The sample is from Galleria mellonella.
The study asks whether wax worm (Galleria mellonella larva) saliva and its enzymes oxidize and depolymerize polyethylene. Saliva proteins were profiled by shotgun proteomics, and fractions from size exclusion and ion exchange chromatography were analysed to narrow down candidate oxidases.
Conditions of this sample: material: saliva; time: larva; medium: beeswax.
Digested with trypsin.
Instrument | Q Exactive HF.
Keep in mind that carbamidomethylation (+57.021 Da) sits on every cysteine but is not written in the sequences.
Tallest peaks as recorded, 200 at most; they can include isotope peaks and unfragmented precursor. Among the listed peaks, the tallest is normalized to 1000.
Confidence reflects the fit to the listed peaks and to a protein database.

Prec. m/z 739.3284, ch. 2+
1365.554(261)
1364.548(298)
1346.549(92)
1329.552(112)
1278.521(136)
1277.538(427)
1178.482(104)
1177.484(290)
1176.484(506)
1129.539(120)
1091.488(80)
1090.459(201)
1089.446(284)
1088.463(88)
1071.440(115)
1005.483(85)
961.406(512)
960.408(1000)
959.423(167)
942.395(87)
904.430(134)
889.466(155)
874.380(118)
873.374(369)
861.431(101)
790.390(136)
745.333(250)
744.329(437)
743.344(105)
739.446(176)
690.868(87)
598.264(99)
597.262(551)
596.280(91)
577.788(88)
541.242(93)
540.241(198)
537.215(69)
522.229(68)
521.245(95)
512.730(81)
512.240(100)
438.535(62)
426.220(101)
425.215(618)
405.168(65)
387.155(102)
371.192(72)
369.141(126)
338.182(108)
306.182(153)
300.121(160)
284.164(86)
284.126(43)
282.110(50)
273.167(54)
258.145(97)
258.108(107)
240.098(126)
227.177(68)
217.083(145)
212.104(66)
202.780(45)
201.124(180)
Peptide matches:
1. ISTSESEFGN[+0.9840]SYR (prob. 99%)
Modifications: deamidation on N10
Chemical formula: C62H92N16O26
Bonds covered: 11 of 12
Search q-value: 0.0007
Residues the ladder does not order: Y12-R13
Peak labels: 960.408 y8, 425.215 y3, 597.262 y5, 961.406 y8 isotope, 1176.484 y10, 744.329 y6, 1277.538 y11, 873.374 y7, 1364.548 y12, 1177.484 y10 isotope, 1089.446 y9, 1365.554 y12 isotope, 745.333 y6 isotope, 1090.459 y9 isotope, 540.241 y4, 201.124 b2, 217.083 internal SE, 874.380 y7 isotope, 1071.440 y9-H2O, 338.182 y2, 1178.482 y10 2nd isotope, 426.220 y3 isotope, 598.264 y5 isotope, 541.242 y4 isotope, 1346.549 y12-H2O, 942.395 y8-H2O, 284.164 b3-H2O, 371.192 b4-H2O, 522.229 y4-H2O